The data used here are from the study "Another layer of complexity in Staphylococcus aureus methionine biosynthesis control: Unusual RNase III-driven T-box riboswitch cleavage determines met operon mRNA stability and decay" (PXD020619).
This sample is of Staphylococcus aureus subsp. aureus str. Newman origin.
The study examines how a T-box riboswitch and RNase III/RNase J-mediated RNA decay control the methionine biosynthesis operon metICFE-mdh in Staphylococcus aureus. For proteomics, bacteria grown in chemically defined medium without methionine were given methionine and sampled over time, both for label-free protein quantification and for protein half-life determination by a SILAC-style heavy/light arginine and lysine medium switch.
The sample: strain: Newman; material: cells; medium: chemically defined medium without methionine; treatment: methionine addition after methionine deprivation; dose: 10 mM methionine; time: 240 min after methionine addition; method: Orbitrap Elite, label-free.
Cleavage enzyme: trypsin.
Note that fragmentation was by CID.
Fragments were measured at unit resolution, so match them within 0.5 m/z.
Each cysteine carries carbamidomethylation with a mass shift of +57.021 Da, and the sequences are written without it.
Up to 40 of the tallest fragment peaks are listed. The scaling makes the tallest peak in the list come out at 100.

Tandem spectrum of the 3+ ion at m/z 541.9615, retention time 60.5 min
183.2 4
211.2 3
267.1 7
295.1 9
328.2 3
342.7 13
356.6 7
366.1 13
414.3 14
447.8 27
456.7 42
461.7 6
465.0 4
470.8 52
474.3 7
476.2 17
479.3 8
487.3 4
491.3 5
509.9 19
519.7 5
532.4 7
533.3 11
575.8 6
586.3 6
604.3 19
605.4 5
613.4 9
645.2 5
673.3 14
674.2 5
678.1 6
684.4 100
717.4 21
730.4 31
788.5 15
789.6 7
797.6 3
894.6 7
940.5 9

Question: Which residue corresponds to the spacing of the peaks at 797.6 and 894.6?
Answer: The gap equals 97.0 and corresponds to proline (P), which has a residue mass of 97.1.

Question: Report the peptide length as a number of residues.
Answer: Peptide length = 16 residues.

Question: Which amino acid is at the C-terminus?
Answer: Lysine (K)

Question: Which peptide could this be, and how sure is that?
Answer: RSGADVSGPIPLPTEK - 99%

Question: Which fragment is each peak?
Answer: 342.7 = y6^2, 366.1 = b8^2, 414.3 = b9^2, 447.8 = y8^2, 461.7 = b10-H2O^2, 470.8 = b10^2, 474.3 = y4, 476.2 = y9^2, 487.3 = b5, 575.8 = b12^2, 586.3 = b6, 673.3 = b7, 674.2 = b7 iso1, 684.4 = y6, 730.4 = b8, 797.6 = y7, 894.6 = y8, 940.5 = b10

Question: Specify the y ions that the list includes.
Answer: y4, y6, y7, y8 and y9.